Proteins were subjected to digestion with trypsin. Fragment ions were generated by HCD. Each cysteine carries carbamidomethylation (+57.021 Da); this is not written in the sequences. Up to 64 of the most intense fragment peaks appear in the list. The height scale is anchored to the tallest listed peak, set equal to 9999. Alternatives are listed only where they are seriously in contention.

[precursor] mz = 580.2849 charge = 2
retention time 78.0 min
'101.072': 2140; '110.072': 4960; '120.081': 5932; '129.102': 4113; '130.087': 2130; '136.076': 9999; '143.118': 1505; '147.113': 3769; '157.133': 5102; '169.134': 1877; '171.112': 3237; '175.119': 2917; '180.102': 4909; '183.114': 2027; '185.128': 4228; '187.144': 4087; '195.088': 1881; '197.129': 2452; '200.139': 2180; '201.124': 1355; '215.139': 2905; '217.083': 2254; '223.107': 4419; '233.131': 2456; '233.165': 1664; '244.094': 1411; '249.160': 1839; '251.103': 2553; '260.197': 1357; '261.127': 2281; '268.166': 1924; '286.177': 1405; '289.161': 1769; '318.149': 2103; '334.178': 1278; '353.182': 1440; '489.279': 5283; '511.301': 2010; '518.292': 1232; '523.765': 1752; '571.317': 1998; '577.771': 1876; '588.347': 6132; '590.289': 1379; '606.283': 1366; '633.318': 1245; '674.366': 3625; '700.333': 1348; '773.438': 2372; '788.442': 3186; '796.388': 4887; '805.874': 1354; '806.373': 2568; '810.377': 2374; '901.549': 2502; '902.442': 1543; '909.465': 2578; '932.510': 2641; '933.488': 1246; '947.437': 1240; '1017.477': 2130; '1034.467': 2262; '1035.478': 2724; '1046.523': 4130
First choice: SYIYDLETR (0.85); else other (0.15)
Formula: C52H78N12O18
Bonds covered: 5 of 8
Precursor neutral mass: 1158.555 Da
Termini: one end was not made by the enzyme
Residues whose order the peaks leave open: S1-Y2, L6-T8
Peaks accounted for:
'101.072': 2140 = ?; '110.072': 4960 = ?; '120.081': 5932 = ?; '129.102': 4113 = ?; '130.087': 2130 = ?; '136.076': 9999 = Imm-Y; '143.118': 1505 = ?; '147.113': 3769 = ?; '157.133': 5102 = ?; '169.134': 1877 = ?; '171.112': 3237 = ?; '175.119': 2917 = y1; '180.102': 4909 = ?; '183.114': 2027 = ?; '185.128': 4228 = ?; '187.144': 4087 = ?; '195.088': 1881 = ?; '197.129': 2452 = ?; '200.139': 2180 = ?; '201.124': 1355 = ?; '215.139': 2905 = ?; '217.083': 2254 = ?; '223.107': 4419 = a2; '233.131': 2456 = ?; '233.165': 1664 = ?; '244.094': 1411 = ?; '249.160': 1839 = ?; '251.103': 2553 = b2; '260.197': 1357 = ?; '261.127': 2281 = ?; '268.166': 1924 = ?; '286.177': 1405 = ?; '289.161': 1769 = ?; '318.149': 2103 = ?; '334.178': 1278 = ?; '353.182': 1440 = ?; '489.279': 5283 = ?; '511.301': 2010 = ?; '518.292': 1232 = y4; '523.765': 1752 = ?; '571.317': 1998 = ?; '577.771': 1876 = ?; '588.347': 6132 = ?; '590.289': 1379 = ?; '606.283': 1366 = ?; '633.318': 1245 = y5; '674.366': 3625 = ?; '700.333': 1348 = ?; '773.438': 2372 = ?; '788.442': 3186 = ?; '796.388': 4887 = y6; '805.874': 1354 = ?; '806.373': 2568 = ?; '810.377': 2374 = ?; '901.549': 2502 = ?; '902.442': 1543 = ?; '909.465': 2578 = y7; '932.510': 2641 = ?; '933.488': 1246 = ?; '947.437': 1240 = ?; '1017.477': 2130 = ?; '1034.467': 2262 = ?; '1035.478': 2724 = ?; '1046.523': 4130 = ?